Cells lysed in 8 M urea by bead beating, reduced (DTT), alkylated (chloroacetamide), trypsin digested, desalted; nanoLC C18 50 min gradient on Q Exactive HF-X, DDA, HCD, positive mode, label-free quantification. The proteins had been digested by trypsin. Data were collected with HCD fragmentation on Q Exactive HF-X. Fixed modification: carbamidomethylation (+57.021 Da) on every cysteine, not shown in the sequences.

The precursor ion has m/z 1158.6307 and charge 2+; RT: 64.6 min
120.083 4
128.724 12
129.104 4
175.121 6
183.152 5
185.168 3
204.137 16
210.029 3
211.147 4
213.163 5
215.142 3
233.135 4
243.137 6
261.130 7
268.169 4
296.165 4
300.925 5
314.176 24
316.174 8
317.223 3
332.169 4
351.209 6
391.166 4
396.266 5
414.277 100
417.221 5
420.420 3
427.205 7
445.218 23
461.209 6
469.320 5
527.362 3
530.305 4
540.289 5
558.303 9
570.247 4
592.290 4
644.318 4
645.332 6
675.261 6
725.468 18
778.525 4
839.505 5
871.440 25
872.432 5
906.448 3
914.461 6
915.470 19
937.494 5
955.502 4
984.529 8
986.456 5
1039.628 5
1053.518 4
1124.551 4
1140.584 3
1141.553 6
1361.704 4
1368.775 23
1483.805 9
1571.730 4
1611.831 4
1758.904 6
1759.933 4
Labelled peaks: immonium F 120.083, y1-H2O+ 129.104, internal-IP-CO 183.152, y2+ 204.137, internal-IP 211.147, a2+ 215.142, b2+ 243.137, internal-PIG 268.169, b3-H2O+ 296.165, b3+ 314.176, internal-IAM 316.174, y3+ 317.223, internal-FQD 391.166, y4-H2O+ 396.266, y4+ 414.277, a4+ 417.221, b4-H2O+ 427.205, b4+ 445.218, y5+ 527.362, a5+ 530.305, b5-H2O+ 540.289, b5+ 558.303, internal-PMTSLN 644.318, y7+ 725.468, y8+ 839.505, y10+ 1039.628, y13+ 1368.775, y14+ 1483.805
Leading candidate: EIAMIFQDPMTSLNPTIPIGK
Assignment confidence: fairly confident, 90%
Calculated mass: 2315.1905 Da | Precursor error: +24.3 ppm | Explained intensity: 60% | Bonds covered: 13 of 20 | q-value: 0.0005 | Source protein: ABC transporter ATP-binding protein (oppD, A0A1D2K3E4) | Residues: 94-114 | Protein's organism: Brochothrix thermosphacta